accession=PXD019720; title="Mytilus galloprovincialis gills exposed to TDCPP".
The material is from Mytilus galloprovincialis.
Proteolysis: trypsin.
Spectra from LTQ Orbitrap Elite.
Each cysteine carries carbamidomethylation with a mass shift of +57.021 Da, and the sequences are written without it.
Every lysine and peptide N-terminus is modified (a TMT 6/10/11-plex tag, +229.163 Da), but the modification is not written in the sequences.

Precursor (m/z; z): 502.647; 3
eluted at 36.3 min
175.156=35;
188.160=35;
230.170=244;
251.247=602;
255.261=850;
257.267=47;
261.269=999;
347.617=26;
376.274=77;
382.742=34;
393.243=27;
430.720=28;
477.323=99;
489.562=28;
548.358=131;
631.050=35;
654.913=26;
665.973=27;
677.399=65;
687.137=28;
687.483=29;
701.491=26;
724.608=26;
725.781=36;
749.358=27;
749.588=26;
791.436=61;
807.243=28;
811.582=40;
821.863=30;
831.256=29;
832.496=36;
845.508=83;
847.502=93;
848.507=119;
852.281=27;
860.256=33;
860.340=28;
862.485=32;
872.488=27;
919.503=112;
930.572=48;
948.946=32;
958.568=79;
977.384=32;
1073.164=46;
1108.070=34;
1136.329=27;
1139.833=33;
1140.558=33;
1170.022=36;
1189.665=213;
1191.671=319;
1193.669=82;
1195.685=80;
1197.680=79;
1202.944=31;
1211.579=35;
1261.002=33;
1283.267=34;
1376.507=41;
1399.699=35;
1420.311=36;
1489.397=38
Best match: KGANEATK
Match confidence: high, 90%
Alternatives: none found
Formula: C57[13C]12H119N14[15N]3O19
Intensity explained: 17%
Cleavages seen: 7 of 7
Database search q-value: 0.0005
Protein: Hexosyltransferase (MGAL_10B061145, A0A8B6H139)
Residues: 369-376
Organism: Mytilus galloprovincialis
Interpreted peaks:
tag ion	230.170
y1	376.274
y2	477.323
y3	548.358
y4	677.399
a3	687.483
y5	791.436
y6	862.485
y7	919.503
a5	930.572
b5	958.568